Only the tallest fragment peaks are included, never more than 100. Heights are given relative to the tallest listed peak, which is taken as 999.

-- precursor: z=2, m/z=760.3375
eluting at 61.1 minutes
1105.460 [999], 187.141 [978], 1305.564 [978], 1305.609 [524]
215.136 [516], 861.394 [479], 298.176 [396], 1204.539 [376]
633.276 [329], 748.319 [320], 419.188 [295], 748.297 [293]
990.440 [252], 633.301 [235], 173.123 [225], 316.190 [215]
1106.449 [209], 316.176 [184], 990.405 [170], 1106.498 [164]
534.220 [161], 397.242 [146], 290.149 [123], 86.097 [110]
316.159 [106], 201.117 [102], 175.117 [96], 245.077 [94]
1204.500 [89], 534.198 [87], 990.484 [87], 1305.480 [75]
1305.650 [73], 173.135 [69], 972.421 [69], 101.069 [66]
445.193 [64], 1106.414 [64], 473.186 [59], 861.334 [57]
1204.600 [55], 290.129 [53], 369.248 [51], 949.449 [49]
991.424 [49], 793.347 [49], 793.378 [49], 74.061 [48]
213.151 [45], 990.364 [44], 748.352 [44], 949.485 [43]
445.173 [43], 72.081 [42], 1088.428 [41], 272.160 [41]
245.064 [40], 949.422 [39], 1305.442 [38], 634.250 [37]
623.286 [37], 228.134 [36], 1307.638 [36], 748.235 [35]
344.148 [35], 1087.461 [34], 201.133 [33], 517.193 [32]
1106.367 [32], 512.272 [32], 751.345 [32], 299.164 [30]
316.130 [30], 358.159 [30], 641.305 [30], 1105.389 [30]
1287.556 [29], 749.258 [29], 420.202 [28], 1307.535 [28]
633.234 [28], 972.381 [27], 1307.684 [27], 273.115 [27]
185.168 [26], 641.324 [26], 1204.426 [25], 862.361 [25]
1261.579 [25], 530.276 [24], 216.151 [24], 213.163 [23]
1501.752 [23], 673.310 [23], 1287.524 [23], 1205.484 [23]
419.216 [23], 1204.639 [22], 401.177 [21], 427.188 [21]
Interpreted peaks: 72.081 (V immonium) | 74.061 (a1) | 86.097 (L/I immonium) | 175.117 (y1) | 187.141 (a2) | 215.136 (b2) | 245.077 (DE internal) | 273.115 (y2-NH3) | 290.149 (y2) | 298.176 (b3-H2O) | 316.190 (b3) | 344.148 (VDE internal) | 358.159 (DEL internal) | 397.242 (b4-H2O) | 401.177 (y3-H2O) | 419.188 (y3) | 445.193 (TVDE internal) | 473.186 (DELD internal) | 512.272 (b5-H2O) | 517.193 (y4-NH3) | 530.276 (b5) | 534.220 (y4) | 633.276 (y5) | 641.305 (b6-H2O) | 748.319 (y6) | 751.345 (precursor-H2O²⁺) | 861.394 (y7) | 972.421 (y8-H2O) | 990.440 (y8) | 1087.461 (y9-H2O) | 1088.428 (y9-NH3) | 1105.460 (y9) | 1106.449 (y9+i) | 1204.539 (y10) | 1287.556 (y11-H2O) | 1305.564 (y11)
Peptide call: TITVDELDVDEDR (confidence 99%)
Precursor error: -29.3 ppm | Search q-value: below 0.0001 | Source protein: Acyl carrier protein (acpP, A5VK77) | Residues: 14-26 | Organism: Limosilactobacillus reuteri | Measured neutral mass: 1518.660 Da

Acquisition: Protease for the digest: trypsin. MS used: TripleTOF 5600.